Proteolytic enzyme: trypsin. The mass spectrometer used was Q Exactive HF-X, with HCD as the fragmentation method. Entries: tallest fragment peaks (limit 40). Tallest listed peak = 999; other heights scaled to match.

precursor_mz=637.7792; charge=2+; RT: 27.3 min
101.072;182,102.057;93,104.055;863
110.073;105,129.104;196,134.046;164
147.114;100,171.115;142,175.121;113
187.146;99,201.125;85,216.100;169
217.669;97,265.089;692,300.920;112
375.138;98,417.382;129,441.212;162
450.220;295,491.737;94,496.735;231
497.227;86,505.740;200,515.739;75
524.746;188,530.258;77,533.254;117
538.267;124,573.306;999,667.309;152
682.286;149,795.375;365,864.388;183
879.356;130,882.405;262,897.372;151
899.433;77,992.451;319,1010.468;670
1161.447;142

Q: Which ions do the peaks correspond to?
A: y1 134.046, y2 265.089, y11 1161.447, b2 171.115, b5 538.267, b6 667.309, b8 795.375, b9 882.405, b10 1010.468, b10²⁺ 505.740, y3-H2O 375.138, b9-H2O 864.388, b10-H2O 992.451, b10-H2O²⁺ 496.735, b10-NH3²⁺ 497.227, int SQ 216.100, imm. Q 101.072, imm. E 102.057, imm. M 104.055, imm. H 110.073

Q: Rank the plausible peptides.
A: IGETHEGASQMD
ID confidence: almost certain

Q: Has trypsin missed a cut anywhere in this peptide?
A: No missed sites.

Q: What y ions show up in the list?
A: y1, y2 and y11.

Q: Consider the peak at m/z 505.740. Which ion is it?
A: m/z 505.740 is b10²⁺: the first 10 residues (IGETHEGASQ), charge 2+.